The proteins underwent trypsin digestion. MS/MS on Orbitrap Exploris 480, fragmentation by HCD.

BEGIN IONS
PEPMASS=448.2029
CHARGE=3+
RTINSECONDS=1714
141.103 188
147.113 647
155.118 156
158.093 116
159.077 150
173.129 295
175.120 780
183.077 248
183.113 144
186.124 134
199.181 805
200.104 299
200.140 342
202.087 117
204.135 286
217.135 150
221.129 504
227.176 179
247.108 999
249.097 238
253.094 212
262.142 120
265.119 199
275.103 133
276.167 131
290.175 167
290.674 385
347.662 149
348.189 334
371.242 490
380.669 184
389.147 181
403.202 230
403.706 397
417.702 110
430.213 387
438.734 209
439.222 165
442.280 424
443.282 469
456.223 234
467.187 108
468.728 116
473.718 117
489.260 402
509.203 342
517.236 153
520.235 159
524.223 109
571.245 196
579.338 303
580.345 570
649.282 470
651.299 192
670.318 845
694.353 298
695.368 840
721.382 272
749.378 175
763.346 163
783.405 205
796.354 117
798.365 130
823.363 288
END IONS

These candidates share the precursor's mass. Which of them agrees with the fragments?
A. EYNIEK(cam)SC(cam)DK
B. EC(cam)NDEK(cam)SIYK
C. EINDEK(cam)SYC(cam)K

A.

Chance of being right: 85%
Fragment ions:
y1+ 147.113
y2+ 262.142
a2+ 265.119
b2-H2O+ 275.103
y5++ 347.662
b3-H2O+ 389.147
b6++ 417.702
y7++ 468.728
y4+ 509.203
y8-NH3++ 517.236
b4+ 520.235
b5+ 649.282
y6+ 823.363